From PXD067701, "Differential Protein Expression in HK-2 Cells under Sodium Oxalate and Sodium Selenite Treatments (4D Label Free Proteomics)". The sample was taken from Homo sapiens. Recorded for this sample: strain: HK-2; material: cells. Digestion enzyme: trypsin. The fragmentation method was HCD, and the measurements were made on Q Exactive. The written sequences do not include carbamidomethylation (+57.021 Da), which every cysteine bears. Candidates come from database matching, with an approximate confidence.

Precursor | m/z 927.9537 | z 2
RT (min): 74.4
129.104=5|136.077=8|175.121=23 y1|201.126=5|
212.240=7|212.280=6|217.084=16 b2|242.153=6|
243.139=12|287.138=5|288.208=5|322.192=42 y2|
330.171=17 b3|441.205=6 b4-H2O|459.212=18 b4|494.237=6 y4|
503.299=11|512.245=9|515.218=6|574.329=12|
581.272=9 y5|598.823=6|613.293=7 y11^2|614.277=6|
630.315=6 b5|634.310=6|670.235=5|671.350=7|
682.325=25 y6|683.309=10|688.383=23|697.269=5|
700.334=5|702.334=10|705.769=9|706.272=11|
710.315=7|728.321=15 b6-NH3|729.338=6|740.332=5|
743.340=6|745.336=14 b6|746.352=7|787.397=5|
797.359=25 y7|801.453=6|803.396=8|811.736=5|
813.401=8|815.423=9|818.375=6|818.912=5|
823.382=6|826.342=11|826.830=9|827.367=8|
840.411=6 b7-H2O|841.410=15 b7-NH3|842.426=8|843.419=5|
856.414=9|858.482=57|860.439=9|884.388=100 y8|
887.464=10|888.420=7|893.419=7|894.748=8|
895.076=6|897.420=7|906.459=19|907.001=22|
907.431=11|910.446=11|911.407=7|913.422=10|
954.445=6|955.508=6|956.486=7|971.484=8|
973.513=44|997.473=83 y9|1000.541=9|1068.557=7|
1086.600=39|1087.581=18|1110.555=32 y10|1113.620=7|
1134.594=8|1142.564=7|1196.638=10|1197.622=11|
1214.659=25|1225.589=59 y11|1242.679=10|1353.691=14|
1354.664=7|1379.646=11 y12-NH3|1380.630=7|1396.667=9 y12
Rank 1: TDLEK(+43.01)DIISDTSGDFR, probable
Modified residues: carbamylation on K5 | Molecular formula: C77H123N21O32 | Error: +15.4 ppm | Share of listed intensity explained: 41% | Cleavages seen: 13 of 15 | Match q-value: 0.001 | Precursor neutral mass: 1853.893 Da